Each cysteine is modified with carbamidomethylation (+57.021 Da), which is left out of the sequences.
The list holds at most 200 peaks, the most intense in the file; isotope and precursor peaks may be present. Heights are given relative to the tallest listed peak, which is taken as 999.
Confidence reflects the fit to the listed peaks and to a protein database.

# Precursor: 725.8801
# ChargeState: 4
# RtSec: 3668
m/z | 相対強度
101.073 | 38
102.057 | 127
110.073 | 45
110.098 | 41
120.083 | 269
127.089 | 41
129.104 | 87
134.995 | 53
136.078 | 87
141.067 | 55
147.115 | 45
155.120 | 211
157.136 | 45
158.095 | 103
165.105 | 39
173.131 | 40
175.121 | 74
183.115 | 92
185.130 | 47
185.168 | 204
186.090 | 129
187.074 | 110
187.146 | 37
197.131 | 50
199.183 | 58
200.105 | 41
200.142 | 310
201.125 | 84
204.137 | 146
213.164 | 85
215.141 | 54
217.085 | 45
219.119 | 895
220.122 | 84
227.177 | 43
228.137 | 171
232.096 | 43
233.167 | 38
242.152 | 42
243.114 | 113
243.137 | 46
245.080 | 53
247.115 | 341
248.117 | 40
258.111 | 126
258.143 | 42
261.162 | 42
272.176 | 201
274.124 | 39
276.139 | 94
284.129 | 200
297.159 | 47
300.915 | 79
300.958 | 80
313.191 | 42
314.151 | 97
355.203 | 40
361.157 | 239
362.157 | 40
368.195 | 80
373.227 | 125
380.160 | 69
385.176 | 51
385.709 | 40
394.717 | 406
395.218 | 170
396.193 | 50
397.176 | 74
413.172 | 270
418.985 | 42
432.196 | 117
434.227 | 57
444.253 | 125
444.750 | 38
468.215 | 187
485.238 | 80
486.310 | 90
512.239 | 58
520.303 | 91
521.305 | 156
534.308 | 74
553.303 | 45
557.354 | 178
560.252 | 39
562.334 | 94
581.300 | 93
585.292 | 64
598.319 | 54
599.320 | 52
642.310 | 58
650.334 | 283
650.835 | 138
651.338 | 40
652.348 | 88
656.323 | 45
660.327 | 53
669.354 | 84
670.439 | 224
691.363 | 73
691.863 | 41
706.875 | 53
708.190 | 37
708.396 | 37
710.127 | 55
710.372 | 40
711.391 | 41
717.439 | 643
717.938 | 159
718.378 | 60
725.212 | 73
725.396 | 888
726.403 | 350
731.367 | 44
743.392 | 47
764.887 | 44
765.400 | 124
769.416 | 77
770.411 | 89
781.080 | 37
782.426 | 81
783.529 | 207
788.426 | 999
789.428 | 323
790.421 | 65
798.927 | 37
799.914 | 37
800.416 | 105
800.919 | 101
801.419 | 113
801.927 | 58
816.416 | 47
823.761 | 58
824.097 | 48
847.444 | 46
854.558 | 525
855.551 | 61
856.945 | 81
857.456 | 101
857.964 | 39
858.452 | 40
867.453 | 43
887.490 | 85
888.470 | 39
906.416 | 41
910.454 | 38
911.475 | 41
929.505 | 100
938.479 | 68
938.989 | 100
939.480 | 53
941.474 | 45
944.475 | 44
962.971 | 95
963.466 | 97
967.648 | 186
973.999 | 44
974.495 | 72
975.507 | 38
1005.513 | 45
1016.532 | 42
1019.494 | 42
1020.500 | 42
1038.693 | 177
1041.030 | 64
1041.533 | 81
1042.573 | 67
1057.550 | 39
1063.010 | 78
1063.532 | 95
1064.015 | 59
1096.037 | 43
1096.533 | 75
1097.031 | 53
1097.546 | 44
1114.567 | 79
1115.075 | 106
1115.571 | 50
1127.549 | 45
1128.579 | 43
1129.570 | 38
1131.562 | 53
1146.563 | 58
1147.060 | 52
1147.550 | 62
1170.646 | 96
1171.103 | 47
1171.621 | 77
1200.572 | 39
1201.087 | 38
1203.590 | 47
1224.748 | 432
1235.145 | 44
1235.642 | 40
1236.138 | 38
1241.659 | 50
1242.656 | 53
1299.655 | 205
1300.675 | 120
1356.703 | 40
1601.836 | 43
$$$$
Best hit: M[Oxidation]VNAGALFAEFHALLPADEVPEKTEGK
Match confidence: 99%
Other contenders: none in contention
Explained intensity: 40%; Cleavages seen: 20 of 26; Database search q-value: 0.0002; Protein's organism: Brochothrix thermosphacta; Observed mass: 2899.491 Da
Peak annotations: Imm-E (102.057); Imm-H (110.073); Imm-F (120.083); y1-H2O (129.104); y1 (147.115); b2-CH4SO (183.115); internal AGA (200.105); y2 (204.137); a2 (219.119); a2 isotope (220.122); internal GAL (242.152); b2 (247.115); b2 isotope (248.117); internal PAD (284.129); b3-CH4SO (297.159); internal AGAL (313.191); internal NAGA (314.151); internal PEK (355.203); b3 (361.157); b3 isotope (362.157); b4-CH4SO (368.195); y7-H2O++ (385.709); y7++ (394.717); y7++ isotope (395.218); internal PADE (413.172); b4 (432.196); y4 (434.227); y8++ (444.253); internal PADEV (512.239); b6 (560.252); y5 (562.334); internal PEKTE (585.292); y12++ (650.334); y12++ isotope (650.835); y12++ 2nd isotope (651.338); b7-NH3 (656.323); y6 (691.363); y13++ (706.875); y20+++ (743.392); y7-H2O (770.411); y21+++ (781.080); y7 (788.426); y7 isotope (789.428); y15-NH3++ (790.421); y15++ (798.927); b15++ (801.419); b15++ isotope (801.927); y23+++ (823.761); y23+++ isotope (824.097); y24+++ (847.444); y16++ (867.453); y8 (887.490); y18++ (1005.513); y9 (1016.532); y19++ (1041.030); y19++ isotope (1041.533); b21-H2O++ (1096.533); b21-H2O++ isotope (1097.031); y20++ (1114.567); y20++ isotope (1115.075); y20++ 2nd isotope (1115.571); y10 (1131.562); y21++ (1171.103); y23++ (1235.145); y23++ isotope (1235.642); y23++ 2nd isotope (1236.138); y12 (1299.655); b15 (1601.836)
Likely co-fragmented peptide: QVGEAIAILALTPR, 2+, precursor 726.44. Ions: y1 (175.121); b2 (228.137); y2 (272.176); b5 (485.238); y4 (486.310); y8 (854.558); y12 (1224.748)

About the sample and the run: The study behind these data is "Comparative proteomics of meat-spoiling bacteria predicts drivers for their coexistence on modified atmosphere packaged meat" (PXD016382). Conditions of this sample: material: bacterial cells; medium: meat simulation medium; time: exponential growth phase. Digested with trypsin. Fragmentation: HCD; instrument: Q Exactive HF-X.